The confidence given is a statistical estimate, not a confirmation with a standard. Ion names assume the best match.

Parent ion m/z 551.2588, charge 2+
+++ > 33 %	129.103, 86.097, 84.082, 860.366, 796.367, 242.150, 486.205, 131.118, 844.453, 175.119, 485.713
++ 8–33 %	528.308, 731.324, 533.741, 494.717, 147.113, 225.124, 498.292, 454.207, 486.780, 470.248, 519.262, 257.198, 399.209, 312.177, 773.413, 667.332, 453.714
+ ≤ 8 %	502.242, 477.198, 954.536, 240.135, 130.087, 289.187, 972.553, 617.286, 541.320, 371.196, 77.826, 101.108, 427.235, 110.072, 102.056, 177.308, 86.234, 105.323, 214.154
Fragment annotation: 86.097 = imm(L/I); 102.056 = imm(E); 110.072 = imm(H); 175.119 = y1; 214.154 = a2; 225.124 = b2-NH3; 242.150 = b2; 312.177 = y2; 371.196 = b3; 399.209 = y3; 470.248 = y4; 485.713 = y8-H2O^2; 486.205 = y8-NH3^2; 494.717 = y8^2; 519.262 = parent-CH4SO^2; 617.286 = y5; 667.332 = y6-CH4SO; 731.324 = y6; 796.367 = y7-CH4SO; 860.366 = y7
Assignment: IQENM[Oxidation]ASHR
Certainty: 0.99
Lower-ranked matches: none found
Elemental formula: C43H72N16O16S
Calculated mass: 1100.5033 Da
Mass error: -0.2 ppm
Explained intensity: 52%
Bond coverage: 8 of 8
Protein: La protein homolog (100121050, A0A7M7IYU5)
Protein positions: 372-380
Probably mixed in: KKAEAAAAAAAK (2+), giving 147.113 = y1; 257.198 = b2; 289.187 = y3; 773.413 = y9; 844.453 = y10; 954.536 = b11; 972.553 = y11

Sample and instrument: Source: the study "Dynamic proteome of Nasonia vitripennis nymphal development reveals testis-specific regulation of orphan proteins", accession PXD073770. The sample was obtained from Nasonia vitripennis. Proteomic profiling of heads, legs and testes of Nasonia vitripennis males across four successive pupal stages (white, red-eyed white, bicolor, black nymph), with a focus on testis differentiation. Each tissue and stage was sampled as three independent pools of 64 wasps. For digestion, trypsin was used. Source instrument: Q Exactive HF.